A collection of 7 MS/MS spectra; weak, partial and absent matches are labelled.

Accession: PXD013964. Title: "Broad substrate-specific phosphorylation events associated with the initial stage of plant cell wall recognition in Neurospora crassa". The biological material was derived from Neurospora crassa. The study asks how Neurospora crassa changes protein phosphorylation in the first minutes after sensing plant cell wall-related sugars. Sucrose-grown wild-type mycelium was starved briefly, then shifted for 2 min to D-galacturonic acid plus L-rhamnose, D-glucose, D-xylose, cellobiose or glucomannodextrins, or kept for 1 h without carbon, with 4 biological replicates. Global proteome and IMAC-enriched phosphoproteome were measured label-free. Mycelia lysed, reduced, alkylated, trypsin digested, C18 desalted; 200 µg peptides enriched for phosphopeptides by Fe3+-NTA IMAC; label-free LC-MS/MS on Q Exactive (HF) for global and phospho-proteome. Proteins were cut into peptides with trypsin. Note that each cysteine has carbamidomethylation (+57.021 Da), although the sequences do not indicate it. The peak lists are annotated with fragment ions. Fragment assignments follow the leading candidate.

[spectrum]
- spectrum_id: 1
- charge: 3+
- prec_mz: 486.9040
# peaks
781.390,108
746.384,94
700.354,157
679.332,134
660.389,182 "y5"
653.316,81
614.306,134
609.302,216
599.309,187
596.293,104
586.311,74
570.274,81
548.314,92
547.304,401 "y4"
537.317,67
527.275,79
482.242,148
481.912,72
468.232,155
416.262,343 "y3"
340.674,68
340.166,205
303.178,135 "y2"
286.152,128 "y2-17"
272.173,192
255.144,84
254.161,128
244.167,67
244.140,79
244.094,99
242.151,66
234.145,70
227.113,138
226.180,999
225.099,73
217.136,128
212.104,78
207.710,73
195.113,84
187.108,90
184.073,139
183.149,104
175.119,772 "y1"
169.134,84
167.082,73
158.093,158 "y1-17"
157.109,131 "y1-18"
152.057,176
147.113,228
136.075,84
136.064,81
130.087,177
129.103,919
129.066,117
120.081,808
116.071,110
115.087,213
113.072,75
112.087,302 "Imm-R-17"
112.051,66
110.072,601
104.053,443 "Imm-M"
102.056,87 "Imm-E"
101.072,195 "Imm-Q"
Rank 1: KRSMS(ph)ELMLQR (60%) / KRS(ph)MSELMLQR (40%)
Positional isomers that this scan does not fully resolve.

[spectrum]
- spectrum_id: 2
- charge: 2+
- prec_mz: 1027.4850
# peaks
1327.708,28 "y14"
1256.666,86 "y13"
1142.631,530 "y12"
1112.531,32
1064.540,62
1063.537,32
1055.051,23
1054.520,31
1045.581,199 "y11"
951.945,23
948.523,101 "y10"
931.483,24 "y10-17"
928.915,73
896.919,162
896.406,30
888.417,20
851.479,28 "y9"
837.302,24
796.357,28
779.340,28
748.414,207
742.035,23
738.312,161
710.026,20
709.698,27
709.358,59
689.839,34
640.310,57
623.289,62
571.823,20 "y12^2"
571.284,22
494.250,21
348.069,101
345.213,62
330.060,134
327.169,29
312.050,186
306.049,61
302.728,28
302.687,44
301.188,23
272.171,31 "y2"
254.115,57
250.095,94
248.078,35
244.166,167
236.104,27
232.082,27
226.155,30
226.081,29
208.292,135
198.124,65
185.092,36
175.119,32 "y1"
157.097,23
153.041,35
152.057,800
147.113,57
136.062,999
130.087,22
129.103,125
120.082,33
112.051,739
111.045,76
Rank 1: S(ph)SSKEQANPPPPPAAATAPR (85%) / other (15%)
Chemical formula: C84H137N26O32P
Precursor mass error: -3.7 ppm
Stretches of unproven order: S1-Q6, P12-A18

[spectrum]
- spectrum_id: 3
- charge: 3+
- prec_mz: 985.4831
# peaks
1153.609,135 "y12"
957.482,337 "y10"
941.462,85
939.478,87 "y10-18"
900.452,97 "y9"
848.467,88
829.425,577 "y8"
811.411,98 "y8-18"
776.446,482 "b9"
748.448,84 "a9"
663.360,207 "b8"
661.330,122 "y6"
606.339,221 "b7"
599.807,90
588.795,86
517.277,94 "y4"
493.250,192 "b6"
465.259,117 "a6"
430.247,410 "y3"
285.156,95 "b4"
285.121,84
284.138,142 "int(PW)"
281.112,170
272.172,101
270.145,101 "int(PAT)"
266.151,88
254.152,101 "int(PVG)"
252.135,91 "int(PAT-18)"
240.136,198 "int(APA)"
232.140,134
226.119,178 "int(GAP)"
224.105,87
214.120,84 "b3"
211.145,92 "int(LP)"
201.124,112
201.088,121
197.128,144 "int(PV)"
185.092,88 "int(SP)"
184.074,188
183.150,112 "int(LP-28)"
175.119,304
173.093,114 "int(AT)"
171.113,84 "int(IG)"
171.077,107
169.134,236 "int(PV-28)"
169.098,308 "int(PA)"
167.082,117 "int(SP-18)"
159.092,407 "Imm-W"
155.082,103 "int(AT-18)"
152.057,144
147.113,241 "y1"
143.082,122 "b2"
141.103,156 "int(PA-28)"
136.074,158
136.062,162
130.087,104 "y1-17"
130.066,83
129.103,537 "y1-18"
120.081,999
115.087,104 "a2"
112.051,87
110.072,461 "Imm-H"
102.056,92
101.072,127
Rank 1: AAAAAHIGLPATSTWGTGS(ph)PVGAPASGSPWK (55%) / AAAAAHIGLPATS(ph)TWGTGSPVGAPASGSPWK (10%) / AAAAAHIGLPATSTWGT(ph)GSPVGAPASGSPWK (5%) / AAAAAHIGLPAT(ph)STWGTGSPVGAPASGSPWK (5%) / other (25%)
Positional isomers that this scan does not fully resolve.

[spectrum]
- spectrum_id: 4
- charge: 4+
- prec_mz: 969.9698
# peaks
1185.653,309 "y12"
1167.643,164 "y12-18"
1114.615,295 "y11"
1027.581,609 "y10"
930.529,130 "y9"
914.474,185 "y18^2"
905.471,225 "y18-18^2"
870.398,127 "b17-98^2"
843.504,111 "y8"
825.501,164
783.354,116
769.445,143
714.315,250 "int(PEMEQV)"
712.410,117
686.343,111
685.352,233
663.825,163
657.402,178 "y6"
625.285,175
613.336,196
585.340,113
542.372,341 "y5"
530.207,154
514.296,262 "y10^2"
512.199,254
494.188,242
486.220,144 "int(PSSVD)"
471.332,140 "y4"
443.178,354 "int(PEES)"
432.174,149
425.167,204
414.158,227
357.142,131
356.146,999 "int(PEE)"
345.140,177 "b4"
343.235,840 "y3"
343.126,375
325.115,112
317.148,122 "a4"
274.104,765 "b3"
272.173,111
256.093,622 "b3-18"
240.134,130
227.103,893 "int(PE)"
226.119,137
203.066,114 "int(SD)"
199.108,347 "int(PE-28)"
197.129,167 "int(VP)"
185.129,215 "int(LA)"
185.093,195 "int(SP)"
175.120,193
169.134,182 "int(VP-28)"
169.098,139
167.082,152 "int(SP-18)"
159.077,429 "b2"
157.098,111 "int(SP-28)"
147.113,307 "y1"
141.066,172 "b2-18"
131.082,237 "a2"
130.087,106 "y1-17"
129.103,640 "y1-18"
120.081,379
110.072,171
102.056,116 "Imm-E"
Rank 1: ASDAS(ph)PEMEQVKGNELAIVPEESSIASPSSVDAKPVK (45%) / ASDASPEMEQVKGNELAIVPEES(ph)SIASPSSVDAKPVK (25%) / ASDASPEMEQVKGNELAIVPEESS(ph)IASPSSVDAKPVK (20%)
Positional isomers that this scan does not fully resolve.

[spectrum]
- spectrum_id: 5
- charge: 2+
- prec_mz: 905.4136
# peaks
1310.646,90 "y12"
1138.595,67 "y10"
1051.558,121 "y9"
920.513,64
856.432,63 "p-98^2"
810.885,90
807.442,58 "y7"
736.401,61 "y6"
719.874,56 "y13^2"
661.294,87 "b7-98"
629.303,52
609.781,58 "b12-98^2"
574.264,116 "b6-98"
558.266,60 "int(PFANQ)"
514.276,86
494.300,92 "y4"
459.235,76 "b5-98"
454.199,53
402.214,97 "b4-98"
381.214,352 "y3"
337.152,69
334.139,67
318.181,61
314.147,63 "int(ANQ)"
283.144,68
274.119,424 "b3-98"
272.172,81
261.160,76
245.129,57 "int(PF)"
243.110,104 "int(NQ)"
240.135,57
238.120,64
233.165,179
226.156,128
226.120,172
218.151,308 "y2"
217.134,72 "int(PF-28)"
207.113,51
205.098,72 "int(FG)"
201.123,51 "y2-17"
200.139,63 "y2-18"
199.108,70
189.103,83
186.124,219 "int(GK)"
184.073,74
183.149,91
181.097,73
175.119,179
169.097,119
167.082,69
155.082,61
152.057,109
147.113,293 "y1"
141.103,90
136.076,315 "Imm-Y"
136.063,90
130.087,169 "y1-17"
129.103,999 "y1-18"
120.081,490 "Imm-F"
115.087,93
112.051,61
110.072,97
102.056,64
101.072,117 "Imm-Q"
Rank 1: S(ph)FGKGDSPFANQIYAK (99%)
Chemical formula: C79H117N20O27P
Precursor mass error: -0.5 ppm
Stretches of unproven order: S1-G3, G5-D6, P8-F9, N11-Q12

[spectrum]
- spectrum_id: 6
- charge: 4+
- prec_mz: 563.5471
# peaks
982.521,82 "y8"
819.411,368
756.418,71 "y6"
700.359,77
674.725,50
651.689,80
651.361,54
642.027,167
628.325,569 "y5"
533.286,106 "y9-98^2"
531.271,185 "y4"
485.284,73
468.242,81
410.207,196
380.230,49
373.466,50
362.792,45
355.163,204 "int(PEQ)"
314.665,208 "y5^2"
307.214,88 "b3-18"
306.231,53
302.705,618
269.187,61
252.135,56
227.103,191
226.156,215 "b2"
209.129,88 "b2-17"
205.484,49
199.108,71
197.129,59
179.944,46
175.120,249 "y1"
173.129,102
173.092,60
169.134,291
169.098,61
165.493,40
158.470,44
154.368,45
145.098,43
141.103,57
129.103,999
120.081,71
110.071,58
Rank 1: KPVPEQLKPAT(ph)PEKPPMQR (90%)
Chemical formula: C97H164N27O30PS
Precursor mass error: -0.1 ppm
Stretches of unproven order: K1-P2, V3-T11, P12-E13, P16-Q18

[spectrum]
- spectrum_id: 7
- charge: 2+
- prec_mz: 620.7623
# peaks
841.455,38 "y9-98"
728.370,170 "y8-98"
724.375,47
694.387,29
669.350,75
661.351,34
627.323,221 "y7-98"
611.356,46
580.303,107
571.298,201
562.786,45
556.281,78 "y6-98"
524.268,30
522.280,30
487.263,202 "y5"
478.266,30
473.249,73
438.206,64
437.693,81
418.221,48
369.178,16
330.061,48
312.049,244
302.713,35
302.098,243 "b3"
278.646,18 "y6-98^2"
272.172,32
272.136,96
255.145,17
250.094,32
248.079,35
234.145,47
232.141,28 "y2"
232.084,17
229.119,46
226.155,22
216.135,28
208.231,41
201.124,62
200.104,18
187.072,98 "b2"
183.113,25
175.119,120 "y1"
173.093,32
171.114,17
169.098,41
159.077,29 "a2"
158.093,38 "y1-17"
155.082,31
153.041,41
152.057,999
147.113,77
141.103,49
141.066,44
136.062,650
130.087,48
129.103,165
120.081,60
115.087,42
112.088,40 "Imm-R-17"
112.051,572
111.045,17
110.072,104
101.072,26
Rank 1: ADDLTAS(ph)PSAGR (99%)
Chemical formula: C46H78N15O23P
Precursor mass error: -2.6 ppm
Stretches of unproven order: A1-D2, L4-S7, P8-A10